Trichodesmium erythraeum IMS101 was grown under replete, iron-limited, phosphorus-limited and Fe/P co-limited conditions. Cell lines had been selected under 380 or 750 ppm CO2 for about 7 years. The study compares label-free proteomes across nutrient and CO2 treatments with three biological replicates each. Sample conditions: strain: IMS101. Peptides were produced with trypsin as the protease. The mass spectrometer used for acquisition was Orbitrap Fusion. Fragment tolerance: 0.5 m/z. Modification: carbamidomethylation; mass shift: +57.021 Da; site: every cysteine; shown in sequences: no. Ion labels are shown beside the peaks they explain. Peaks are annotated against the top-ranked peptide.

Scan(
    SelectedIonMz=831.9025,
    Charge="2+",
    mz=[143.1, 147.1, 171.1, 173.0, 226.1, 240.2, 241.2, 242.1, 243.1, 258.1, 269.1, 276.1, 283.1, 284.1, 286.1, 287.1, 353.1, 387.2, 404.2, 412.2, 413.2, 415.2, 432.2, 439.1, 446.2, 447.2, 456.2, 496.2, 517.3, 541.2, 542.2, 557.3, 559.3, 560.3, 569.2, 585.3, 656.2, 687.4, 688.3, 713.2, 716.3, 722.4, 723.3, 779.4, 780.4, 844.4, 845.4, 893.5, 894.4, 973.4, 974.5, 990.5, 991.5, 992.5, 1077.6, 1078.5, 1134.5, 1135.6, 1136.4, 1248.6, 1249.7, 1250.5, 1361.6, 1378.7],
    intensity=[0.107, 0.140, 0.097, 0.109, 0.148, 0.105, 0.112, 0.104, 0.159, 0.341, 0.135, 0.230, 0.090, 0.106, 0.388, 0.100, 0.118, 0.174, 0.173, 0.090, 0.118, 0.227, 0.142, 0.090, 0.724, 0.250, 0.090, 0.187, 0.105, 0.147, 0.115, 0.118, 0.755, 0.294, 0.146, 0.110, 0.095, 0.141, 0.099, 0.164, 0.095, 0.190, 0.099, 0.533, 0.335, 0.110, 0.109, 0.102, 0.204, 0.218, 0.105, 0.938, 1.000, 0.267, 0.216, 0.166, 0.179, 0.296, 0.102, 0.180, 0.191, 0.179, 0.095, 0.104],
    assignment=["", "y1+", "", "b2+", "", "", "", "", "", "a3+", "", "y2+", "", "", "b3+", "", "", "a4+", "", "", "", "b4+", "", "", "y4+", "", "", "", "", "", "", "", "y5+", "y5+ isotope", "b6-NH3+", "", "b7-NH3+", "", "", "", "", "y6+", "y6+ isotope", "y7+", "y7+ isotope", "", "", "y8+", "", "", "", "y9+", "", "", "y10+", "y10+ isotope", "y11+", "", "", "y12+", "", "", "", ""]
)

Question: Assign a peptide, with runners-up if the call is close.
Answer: DGIENGSPNGYLGLEK
Confidence: high, 99%
Lower-ranked matches: none

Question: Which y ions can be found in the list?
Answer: y1, y2, y4, y5, y6, y7, y8, y9, y10, y11 and y12.

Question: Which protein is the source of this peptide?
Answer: Ethyl tert-butyl ether degradation EthD (Tery_5021, Q10UZ1), residues 140 to 155.

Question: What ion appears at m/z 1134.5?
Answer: The peak at m/z 1134.5 belongs to y11+, i.e. the last 11 residues (GSPNGYLGLEK), charge 1+.